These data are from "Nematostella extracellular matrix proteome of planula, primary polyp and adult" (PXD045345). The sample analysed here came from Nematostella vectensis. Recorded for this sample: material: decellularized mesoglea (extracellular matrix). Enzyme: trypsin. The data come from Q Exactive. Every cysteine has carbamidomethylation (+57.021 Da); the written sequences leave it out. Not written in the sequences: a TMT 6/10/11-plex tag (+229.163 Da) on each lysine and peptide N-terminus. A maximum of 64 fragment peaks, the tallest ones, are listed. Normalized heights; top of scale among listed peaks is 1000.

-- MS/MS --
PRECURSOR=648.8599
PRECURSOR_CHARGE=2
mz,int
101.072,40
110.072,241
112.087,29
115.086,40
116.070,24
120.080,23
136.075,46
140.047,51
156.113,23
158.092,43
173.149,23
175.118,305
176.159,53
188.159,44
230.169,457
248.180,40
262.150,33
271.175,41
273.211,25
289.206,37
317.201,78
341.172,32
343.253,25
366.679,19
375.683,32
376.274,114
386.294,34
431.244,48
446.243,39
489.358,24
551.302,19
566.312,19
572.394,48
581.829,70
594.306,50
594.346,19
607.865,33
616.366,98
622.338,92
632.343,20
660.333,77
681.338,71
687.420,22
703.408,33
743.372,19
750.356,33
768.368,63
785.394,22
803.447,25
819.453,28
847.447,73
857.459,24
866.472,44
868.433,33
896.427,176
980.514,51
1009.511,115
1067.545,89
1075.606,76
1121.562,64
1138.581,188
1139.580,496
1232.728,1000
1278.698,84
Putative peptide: SNYSSQLIR
Match probability: 99%
Modified residues: only the fixed ones
Chemical formula: C53[13C]4H94N15[15N]O18
Mass error: +1.2 ppm
Backbone bonds with an ion: 8 of 8
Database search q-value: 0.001
Organism: Nematostella vectensis
Observed mass: 1295.705 Da
Peaks accounted for:
101.07  imm Q
112.09  imm R-NH3
136.08  imm Y
158.09  y1-NH3
175.12  y1
230.17  whole tag
271.18  y2-NH3
289.21  a1
317.20  b1
431.24  b2
566.31  a3
594.31  b3
681.34  b4
703.41  y6
750.36  b5-H2O
768.37  b5
866.47  y7
868.43  a6
896.43  b6
980.51  y8
1009.51  b7